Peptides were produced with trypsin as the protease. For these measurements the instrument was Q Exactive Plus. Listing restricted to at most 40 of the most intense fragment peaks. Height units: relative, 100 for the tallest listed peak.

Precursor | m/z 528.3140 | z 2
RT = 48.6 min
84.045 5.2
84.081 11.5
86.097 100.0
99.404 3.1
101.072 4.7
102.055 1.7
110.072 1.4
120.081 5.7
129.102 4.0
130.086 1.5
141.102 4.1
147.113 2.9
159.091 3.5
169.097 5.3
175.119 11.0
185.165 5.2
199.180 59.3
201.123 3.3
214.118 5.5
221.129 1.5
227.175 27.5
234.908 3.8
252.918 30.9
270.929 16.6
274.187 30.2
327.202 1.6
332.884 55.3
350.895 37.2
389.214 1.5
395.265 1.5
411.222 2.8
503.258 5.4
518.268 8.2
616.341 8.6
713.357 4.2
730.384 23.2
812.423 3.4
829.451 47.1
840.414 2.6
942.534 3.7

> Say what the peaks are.
86.097 (imm. L/I); 175.119 (y1); 199.180 (a2); 214.118 (internal VN); 227.175 (b2); 274.187 (y2); 327.202 (internal IVN); 389.214 (y3); 503.258 (y4); 616.341 (y5); 713.357 (y6-NH3); 730.384 (y6); 812.423 (y7-NH3); 829.451 (y7); 942.534 (y8)

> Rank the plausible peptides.
LIVNLNDVR 0.99

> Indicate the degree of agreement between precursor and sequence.
The theoretical m/z is 528.3140, which gives an error of 0.0 ppm.

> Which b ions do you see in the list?
b2.